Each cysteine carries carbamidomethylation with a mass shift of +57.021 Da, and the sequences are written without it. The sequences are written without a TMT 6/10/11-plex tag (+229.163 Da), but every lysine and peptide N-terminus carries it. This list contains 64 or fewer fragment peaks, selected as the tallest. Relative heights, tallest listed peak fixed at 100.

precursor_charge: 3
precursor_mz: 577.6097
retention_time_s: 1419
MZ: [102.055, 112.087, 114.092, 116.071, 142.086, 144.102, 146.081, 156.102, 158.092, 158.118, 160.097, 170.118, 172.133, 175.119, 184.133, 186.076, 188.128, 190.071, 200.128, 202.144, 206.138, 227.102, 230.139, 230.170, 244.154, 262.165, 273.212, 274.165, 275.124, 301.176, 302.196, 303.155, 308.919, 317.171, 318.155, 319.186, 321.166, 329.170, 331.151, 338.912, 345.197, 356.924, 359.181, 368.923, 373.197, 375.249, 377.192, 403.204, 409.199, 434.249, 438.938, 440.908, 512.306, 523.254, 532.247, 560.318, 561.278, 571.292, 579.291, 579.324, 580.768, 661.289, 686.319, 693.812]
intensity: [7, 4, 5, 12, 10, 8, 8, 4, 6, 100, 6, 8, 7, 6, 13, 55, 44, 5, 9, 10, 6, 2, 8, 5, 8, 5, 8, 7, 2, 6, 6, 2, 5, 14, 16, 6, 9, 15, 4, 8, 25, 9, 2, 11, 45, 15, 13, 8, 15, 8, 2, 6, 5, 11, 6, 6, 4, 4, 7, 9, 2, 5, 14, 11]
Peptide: DPEDLDREEGNGR (99%)
Modifications: only the fixed ones
Monoisotopic mass: 1729.8070 Da
Precursor mass error: +0.2 ppm
Share of listed intensity explained: 19%
Protein: Nexilin (Nexn, Q7TPW1)
Protein positions: 123-135
Taxon: Mus musculus
Neutral mass: 1729.807 Da
Order taken from the database: P2-E3, L5-D6, G10-G12
Explained peaks: imm. E (102.055) | imm. R-NH3 (112.087) | y1-NH3 (158.092) | y1 (175.119) | whole tag (230.170) | y6²⁺ (331.151) | b1 (345.197) | y4 (403.204) | y7²⁺ (409.199) | y9²⁺ (523.254) | y5 (532.247) | b3 (571.292) | y10²⁺ (580.768) | y6 (661.289) | b4 (686.319) | y12²⁺ (693.812)

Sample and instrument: This one is from Mus musculus. The sample: strain: C57BL/6 background; material: tibialis anterior muscle; health: mixed: healthy and Duchenne muscular dystrophy models; time: 16 weeks of age; multiplexed genotypes: wild type, mdx, mdx52 (3 mice each); fraction: IEF fraction 12. Enzyme used for proteolysis: trypsin. Mass spectrometer Q Exactive, fragmentation HCD.